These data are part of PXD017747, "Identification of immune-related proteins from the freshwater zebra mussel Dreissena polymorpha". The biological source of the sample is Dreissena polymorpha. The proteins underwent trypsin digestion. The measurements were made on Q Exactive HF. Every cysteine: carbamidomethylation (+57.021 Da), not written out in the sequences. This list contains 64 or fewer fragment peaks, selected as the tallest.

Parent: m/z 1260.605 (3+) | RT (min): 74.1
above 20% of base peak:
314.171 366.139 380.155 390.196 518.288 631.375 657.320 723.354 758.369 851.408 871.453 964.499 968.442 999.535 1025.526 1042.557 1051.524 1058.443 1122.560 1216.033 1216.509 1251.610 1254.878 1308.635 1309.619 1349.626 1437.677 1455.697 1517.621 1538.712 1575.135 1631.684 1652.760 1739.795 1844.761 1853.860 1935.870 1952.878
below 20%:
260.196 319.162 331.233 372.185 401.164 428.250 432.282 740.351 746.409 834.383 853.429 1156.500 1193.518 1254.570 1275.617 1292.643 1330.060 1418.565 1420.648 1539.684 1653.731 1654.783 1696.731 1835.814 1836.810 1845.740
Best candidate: no confident match